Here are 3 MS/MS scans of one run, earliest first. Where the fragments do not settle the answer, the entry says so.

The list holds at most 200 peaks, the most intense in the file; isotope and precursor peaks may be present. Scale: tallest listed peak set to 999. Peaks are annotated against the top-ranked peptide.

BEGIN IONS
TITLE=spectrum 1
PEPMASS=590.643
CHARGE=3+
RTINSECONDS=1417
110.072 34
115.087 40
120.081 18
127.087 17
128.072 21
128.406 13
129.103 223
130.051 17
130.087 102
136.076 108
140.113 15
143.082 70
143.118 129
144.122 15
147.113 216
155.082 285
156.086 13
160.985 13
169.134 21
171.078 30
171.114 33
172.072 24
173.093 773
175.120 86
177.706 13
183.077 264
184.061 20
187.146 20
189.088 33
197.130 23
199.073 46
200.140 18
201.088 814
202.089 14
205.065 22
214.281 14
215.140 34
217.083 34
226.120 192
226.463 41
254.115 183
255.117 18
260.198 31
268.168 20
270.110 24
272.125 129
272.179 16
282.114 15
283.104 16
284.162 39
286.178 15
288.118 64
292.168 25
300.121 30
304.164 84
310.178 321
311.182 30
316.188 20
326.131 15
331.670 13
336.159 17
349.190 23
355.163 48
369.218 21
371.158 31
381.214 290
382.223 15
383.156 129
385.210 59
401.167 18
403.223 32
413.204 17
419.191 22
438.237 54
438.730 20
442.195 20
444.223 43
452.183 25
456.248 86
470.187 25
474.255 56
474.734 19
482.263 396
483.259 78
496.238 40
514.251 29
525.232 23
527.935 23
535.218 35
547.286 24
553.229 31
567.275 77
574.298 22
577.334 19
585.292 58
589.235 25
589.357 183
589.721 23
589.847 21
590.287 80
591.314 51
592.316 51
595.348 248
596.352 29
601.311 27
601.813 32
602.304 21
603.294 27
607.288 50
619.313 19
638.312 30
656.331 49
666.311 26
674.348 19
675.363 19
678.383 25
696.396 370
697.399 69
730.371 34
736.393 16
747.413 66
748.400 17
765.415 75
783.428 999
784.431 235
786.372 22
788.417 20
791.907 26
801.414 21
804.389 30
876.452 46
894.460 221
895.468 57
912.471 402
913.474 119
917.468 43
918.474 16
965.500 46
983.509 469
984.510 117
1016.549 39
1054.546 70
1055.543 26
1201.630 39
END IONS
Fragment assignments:
- 143.118: a2
- 144.122: a2 iso1
- 171.114: b2
- 175.120: y1
- 304.164: y2
- 419.191: y3
- 547.286: y4
- 601.311: y10^2
- 601.813: y10^2 iso1
- 786.372: y6-18
- 791.907: y14-17^2
- 804.389: y6
- 917.468: y7
- 918.474: y7 iso1
- 1016.549: y8
- 1201.630: y10
Best candidate: AVQGNVGQVLEQKDER
Probability: 85%
PTMs: none | Theoretical neutral mass: 1768.9068 Da | Cleavages seen: 9 of 15 | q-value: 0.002 | Order taken from the database: A1-V2, Q3-V6, G7-Q8, E11-Q12

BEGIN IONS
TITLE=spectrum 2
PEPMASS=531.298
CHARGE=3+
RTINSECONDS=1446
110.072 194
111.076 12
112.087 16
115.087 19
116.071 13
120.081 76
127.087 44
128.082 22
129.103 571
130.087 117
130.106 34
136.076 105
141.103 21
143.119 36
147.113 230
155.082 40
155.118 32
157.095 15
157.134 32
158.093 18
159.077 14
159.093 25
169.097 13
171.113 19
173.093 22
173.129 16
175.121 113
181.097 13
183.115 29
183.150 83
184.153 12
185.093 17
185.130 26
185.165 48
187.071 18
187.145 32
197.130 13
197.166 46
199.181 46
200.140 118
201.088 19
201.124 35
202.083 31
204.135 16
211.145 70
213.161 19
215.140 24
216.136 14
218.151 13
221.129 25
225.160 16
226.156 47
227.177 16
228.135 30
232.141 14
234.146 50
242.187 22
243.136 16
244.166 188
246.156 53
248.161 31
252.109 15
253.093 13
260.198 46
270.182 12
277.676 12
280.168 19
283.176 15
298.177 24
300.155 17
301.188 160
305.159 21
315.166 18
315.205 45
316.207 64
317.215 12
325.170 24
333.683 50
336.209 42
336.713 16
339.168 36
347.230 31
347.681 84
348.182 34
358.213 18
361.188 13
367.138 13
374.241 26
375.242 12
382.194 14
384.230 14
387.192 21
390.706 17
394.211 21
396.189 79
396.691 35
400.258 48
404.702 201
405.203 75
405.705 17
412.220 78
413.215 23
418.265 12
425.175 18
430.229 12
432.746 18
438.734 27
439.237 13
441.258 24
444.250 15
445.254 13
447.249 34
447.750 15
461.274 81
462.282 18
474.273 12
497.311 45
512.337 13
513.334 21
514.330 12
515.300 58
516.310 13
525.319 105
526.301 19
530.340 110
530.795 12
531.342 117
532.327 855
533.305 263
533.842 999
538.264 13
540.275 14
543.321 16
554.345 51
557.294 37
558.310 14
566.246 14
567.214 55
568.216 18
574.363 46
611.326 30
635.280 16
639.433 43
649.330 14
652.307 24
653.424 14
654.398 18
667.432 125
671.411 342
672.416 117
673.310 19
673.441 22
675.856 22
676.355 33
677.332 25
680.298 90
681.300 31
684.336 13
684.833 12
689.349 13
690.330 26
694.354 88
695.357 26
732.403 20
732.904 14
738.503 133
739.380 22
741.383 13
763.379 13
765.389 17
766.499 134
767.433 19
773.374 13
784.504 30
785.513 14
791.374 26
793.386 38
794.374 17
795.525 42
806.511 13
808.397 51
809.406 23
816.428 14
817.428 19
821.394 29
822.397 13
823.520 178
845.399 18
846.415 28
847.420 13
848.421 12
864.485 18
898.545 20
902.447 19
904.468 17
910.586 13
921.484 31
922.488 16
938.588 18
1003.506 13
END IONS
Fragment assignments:
- 110.072: Imm-H
- 111.076: Imm-H iso1
- 129.103: y1-18
- 130.087: y1-17
- 130.106: y1-18 iso1
- 147.113: y1
- 225.160: b2-17
- 242.187: b2
- 260.198: y2
- 280.168: int. PLS-18
- 298.177: int. PLS
- 315.166: int. LSN
- 336.209: y6^2
- 336.713: y6^2 iso1
- 339.168: b6-17^2
- 347.681: b6^2
- 348.182: b6^2 iso1
- 367.138: int. DHN
- 374.241: y3
- 375.242: y3 iso1
- 396.189: b7-17^2
- 396.691: b7-17^2 iso1
- 404.702: b7^2
- 405.203: b7^2 iso1
- 405.705: b7^2 iso2
- 412.220: int. PLSN
- 441.258: y8-17^2
- 444.250: y4-17
- 461.274: y4
- 462.282: y4 iso1
- 557.294: b5
- 574.363: y5
- 671.411: y6
- 672.416: y6 iso1
- 675.856: y12^2
- 676.355: y12^2 iso1
- 677.332: b6-17
- 694.354: b6
- 695.357: b6 iso1
- 732.403: y13^2
- 732.904: y13^2 iso1
- 791.374: b7-17
- 808.397: b7
- 809.406: b7 iso1
- 898.545: y8
- 921.484: b8
- 922.488: b8 iso1
Best candidate: KLAEDHNIPLSNIK
Probability: 70%
Alternatives: KIAEDHNIPLSNIK [30%]

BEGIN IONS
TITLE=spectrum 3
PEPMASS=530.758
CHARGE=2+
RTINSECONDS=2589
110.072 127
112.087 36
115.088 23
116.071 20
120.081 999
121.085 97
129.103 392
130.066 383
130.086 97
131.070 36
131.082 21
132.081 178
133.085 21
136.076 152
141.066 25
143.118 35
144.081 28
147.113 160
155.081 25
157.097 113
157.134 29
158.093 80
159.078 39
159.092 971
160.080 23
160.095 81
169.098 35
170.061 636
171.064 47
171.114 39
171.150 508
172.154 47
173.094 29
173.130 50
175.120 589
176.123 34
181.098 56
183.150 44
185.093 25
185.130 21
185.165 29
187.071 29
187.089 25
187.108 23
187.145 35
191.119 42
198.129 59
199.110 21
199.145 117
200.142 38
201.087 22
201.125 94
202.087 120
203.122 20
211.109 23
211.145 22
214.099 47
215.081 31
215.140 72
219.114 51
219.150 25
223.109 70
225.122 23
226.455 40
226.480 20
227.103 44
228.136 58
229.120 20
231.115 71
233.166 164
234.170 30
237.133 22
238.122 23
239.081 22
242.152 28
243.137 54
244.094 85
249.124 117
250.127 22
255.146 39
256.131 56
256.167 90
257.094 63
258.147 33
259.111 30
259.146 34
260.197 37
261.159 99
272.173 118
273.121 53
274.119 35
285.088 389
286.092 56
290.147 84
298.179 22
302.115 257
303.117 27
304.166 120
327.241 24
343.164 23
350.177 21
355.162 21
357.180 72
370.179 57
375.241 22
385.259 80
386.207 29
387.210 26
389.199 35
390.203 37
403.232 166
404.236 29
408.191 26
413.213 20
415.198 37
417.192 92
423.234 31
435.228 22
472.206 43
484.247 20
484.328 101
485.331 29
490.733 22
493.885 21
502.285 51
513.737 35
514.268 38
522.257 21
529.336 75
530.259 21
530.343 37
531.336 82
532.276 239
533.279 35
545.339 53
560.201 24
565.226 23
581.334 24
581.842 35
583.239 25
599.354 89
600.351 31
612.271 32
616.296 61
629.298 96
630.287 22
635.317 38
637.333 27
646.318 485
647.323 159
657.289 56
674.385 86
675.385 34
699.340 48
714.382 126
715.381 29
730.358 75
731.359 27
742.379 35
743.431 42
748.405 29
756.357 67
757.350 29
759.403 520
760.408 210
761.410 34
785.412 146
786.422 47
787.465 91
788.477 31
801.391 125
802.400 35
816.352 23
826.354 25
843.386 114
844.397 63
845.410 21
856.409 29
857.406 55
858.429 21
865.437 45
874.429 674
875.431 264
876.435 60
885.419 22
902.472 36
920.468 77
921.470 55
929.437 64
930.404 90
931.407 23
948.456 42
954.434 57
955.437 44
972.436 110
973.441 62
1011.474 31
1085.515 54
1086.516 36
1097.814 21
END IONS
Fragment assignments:
- 112.087: Imm-R-17
- 158.093: y1-17
- 159.092: Imm-W
- 160.095: Imm-W iso1
- 175.120: y1
- 176.123: y1 iso1
- 273.121: y2-17
- 274.119: a2
- 290.147: y2
- 302.115: b2
- 303.117: b2 iso1
- 343.164: int. DIN
- 357.180: int. INE
- 386.207: y3-17
- 403.232: y3
- 404.236: y3 iso1
- 415.198: b3
- 472.206: int. DINE
- 514.268: y4-18
- 629.298: y5-17
- 646.318: y5
- 647.323: y5 iso1
- 742.379: y6-17
- 759.403: y6
- 760.408: y6 iso1
- 761.410: y6 iso2
- 857.406: y7-17
- 874.429: y7
- 875.431: y7 iso1
- 876.435: y7 iso2
Best candidate: WDINEIDR
Probability: 95%
PTMs: none | Theoretical neutral mass: 1059.4985 Da | Cleavages seen: 6 of 7 | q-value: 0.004 | Order taken from the database: N4-E5
Likely also present: EFADDVLPR/2 at m/z 531.27, with y2 272.173, y3 385.259, y4 484.328, y5 599.354, y6 714.382

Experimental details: The protein sample was treated with trypsin for digestion. Acquired with HCD fragmentation.